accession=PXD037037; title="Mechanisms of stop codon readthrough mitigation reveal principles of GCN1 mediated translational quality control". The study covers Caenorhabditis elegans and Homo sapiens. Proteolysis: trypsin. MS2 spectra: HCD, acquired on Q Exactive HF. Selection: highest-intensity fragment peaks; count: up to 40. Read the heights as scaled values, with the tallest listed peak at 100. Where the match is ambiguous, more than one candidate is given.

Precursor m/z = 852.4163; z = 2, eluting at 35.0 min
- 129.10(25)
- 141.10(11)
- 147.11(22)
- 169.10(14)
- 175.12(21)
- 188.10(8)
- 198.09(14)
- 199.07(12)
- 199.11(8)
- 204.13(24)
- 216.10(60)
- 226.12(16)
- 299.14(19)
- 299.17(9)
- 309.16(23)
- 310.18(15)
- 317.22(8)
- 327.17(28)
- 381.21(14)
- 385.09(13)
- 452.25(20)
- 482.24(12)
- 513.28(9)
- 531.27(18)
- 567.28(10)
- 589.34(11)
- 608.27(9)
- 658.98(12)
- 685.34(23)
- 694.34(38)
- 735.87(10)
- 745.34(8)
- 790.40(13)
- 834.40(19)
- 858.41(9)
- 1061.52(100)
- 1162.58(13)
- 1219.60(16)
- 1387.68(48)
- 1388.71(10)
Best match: NTTPAGTPSSGGSSGGAIGK
Confidence in the match: almost certain, 99%
Formula: C68H114N22O29
Calculated mass: 1702.8122 Da
Explained intensity: 74%
Bonds covered: 10 of 19
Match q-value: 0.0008
Protein match: E3 ubiquitin-protein ligase hecd-1 (hecd-1, V6CLA2)
Neutral mass: 1702.818 Da
Matched peaks: y1 +K at 147.11, y2 +G at 204.13, y3 +I at 317.22, y7 at 589.34, y10 +GGS at 790.40, y13 +PSS at 1061.52, y13^2+ at 531.27, y14 +T at 1162.58, y15 +G at 1219.60, y17 +PA at 1387.68, y17^2+ at 694.34, b2 +NT at 216.10, y1-18 at 129.10, y17-18^2+ at 685.34, y18-18^2+ at 735.87, b2-18 at 198.09, b2-17 at 199.07, b3-18 at 299.14, a2 at 188.10, int(PA-28) at 141.10, int(PA) at 169.10, int(TP) at 199.11, int(PAG) at 226.12, int(GGAI) at 299.17, int(TPAG) at 327.17